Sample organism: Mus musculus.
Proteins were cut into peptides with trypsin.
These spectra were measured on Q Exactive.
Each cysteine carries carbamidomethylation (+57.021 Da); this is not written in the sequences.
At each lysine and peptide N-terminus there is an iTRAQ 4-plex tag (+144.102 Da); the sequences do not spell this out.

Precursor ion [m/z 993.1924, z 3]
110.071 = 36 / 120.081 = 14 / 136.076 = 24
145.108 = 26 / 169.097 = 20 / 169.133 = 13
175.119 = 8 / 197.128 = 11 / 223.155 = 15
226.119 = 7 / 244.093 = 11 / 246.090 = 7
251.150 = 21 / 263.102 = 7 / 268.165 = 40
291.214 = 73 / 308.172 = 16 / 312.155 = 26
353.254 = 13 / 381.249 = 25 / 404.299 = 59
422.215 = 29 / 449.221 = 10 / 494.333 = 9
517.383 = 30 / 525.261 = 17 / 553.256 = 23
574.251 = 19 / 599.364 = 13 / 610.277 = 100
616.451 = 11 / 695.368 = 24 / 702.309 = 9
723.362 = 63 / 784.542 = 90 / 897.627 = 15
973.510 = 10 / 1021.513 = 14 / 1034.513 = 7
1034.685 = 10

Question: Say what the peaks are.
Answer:
b4	610.277
y6	784.542
y1	291.214
b5	723.362
y2	404.299
internal GLP	268.165
imm. H	110.071
y3	517.383
b2	422.215
internal PVD	312.155
whole tag	145.108
internal LPAV	381.249
a5	695.368
imm. Y	136.076
b3	553.256
internal LH	251.150
internal PA	169.097
internal PVDFD	574.251
a3	525.261
b1	308.172
y7	897.627
internal LH-CO	223.155
imm. F	120.081
internal PV-CO	169.133
internal PV	197.128
internal DQ	244.093
y4	616.451
y8	1034.685
internal PVDFDQ	702.309
internal PAVIL	494.333
b8	1034.513
internal NM	246.090
internal DF	263.102

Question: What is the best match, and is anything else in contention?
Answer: YNMGLPVDFDQYNELHLPAVILK (confidence 99%)

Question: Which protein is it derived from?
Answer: Rho GTPase-activating protein 1 (Arhgap1, Q5FWK3), residues 297 to 319.

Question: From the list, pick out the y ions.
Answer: y1, y2, y3, y4, y6, y7 and y8.

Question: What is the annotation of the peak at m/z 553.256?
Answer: You are looking at b3 at m/z 553.256, which corresponds to the first 3 residues (YNM), charge 1+.